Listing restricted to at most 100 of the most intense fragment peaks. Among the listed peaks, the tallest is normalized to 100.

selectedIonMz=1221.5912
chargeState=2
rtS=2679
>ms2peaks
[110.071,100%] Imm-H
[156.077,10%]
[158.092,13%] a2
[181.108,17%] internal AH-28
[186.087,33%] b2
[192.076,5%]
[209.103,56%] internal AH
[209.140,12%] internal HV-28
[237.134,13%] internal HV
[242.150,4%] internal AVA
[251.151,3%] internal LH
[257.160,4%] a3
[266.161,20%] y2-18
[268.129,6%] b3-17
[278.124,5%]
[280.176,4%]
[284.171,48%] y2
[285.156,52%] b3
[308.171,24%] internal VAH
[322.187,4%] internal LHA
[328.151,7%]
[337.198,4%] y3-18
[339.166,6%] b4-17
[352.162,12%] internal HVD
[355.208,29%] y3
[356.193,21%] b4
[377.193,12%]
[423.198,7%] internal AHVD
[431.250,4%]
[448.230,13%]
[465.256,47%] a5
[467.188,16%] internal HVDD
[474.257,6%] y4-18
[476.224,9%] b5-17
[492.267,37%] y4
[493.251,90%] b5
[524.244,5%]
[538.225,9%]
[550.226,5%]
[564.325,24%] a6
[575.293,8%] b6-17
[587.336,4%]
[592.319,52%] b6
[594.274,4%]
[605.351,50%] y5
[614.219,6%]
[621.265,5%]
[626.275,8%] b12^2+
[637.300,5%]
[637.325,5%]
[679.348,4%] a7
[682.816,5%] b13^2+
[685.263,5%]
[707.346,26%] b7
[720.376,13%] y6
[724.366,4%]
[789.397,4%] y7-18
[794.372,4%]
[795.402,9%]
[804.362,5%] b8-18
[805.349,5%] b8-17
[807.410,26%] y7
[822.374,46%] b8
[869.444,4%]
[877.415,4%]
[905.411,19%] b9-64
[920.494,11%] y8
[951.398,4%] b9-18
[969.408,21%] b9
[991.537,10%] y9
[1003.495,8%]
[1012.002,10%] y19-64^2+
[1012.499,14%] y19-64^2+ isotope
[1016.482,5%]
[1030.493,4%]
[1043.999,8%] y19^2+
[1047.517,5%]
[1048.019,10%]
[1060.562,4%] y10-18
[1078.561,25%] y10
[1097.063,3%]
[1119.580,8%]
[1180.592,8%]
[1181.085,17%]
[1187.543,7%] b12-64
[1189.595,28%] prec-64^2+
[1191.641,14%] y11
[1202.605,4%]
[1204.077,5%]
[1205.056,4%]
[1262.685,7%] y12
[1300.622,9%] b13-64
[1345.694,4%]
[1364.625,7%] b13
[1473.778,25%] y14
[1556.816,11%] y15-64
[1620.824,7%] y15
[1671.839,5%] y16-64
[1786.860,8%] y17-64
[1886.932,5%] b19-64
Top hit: NAVAHVDDM(+15.99)PNALSALSDLHAHK (99%)
Mods: oxidation on M9

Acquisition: Organism: Homo sapiens. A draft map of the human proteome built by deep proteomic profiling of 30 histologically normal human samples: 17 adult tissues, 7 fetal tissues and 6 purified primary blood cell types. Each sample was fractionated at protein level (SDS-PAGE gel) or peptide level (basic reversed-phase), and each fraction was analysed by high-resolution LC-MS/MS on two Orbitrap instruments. MS/MS fragmentation: HCD.